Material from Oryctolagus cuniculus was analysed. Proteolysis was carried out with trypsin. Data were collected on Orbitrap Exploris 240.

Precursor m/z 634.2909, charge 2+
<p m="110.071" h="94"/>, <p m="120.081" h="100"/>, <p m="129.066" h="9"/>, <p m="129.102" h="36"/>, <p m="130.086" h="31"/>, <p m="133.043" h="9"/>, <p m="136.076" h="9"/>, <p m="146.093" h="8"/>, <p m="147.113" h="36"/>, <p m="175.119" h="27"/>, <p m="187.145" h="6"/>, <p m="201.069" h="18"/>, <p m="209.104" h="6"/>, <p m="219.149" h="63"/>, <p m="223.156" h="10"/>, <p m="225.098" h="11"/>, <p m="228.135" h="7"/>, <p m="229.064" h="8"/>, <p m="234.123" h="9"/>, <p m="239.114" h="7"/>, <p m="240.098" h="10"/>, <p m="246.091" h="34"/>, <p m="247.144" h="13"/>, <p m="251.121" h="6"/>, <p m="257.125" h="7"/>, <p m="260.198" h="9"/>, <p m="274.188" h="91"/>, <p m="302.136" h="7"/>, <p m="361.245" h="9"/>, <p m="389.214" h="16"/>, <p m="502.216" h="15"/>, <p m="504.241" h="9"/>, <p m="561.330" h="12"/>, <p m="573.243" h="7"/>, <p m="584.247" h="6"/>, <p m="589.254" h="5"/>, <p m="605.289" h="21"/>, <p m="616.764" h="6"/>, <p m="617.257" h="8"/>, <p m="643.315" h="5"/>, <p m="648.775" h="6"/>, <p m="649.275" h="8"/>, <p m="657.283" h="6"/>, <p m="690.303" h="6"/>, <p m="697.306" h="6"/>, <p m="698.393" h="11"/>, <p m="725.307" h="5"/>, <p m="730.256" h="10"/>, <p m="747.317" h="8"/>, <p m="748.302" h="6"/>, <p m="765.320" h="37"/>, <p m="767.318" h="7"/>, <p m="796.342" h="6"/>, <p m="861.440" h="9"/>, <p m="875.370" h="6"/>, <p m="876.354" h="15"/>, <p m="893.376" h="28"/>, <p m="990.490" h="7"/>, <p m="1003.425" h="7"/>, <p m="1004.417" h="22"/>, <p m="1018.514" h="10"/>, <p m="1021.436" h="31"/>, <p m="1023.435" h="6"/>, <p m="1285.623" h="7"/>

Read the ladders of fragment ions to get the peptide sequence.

The precursor has m/z 634.2909 and charge 2+, which gives a neutral mass of 1266.567 Da.

y ions read from the C-terminal end; the starting point is water plus a proton (19.018):
y1 175.119: +156.101 = R
y2 274.188: +99.069 = V
y3 389.214: +115.026 = D
y4 504.241: +115.027 = D
y5 605.289: +101.048 = T
y6 765.320: +160.031 = C(+57.02)
y7 893.376: +128.056 = Q
y8 1021.436: +128.060 = Q
Intact peptide (MH+) less the final y ion: 246.14 = a gap that may be F + V (this step gives no order)

The steps fix [246.14 Da]QQC[Carbamidomethyl]TDDVR, where a mass stands for residues that they leave open.

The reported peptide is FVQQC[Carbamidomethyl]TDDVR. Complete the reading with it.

The gap of 246.14 is FV, calculated 246.137.
Whole peptide: calculated 1266.566 Da, measured 1266.567.

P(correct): 99%
Peaks accounted for:
y1: 175.119
y2: 274.188
y3: 389.214
y4: 504.241
y5: 605.289
y6: 765.320
y7: 893.376
y8: 1021.436
b2: 247.144
y7-H2O: 875.370
y7-NH3: 876.354
y8-H2O: 1003.425
y8-NH3: 1004.417
y8-H2O++: 502.216
b6-NH3: 747.317
a2: 219.149
int. VQ: 228.135
int. QQ: 257.125
F immonium: 120.081
C(cam) immonium: 133.043
Likely co-fragmented peptide: MNFSHGTHEYHAETIK [z=3] - y1 147.113, b2 246.091, y2 260.198, y3 361.245, y7 861.440, y8 990.490, y11 1285.623